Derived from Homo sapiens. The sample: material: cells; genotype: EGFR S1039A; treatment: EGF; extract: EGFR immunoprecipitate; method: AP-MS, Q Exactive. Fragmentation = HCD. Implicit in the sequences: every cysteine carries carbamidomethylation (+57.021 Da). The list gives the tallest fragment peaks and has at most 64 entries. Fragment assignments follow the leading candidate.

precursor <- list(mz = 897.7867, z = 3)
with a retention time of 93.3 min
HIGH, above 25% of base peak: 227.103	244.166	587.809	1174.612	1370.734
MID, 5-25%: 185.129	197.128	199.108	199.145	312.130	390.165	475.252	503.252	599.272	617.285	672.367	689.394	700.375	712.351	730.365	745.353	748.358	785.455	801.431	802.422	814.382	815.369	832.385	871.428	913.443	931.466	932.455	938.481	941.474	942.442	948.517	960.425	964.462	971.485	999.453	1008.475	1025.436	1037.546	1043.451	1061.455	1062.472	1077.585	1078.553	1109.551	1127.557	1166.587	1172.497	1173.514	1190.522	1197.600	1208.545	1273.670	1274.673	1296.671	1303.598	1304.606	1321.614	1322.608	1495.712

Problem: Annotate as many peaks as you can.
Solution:
- 244.166: y2
- 672.367: y6
- 785.455: y7
- 948.517: y8
- 1174.612: y10
- 587.809: y10++
- 1273.670: y11
- 1370.734: y12
- 185.129: b2
- 617.285: b6
- 730.365: b7
- 960.425: b9
- 1061.455: b10
- 1208.545: b11
- 1321.614: b12
- 599.272: b6-H2O
- 712.351: b7-H2O
- 1043.451: b10-H2O
- 1190.522: b11-H2O
- 1303.598: b12-H2O
- 197.128: internal PV
- 199.108: internal PE-CO
- 227.103: internal PE
- 390.165: internal PEY
- 503.252: internal PEYI
- 745.353: internal PEYINQ
- 1274.673: y11 isotope
- 1304.606: b12-H2O isotope
- 1322.608: b12 isotope

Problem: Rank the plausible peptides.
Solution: ALTEDSIDDTFLPVPEYINQSVPK [0.99]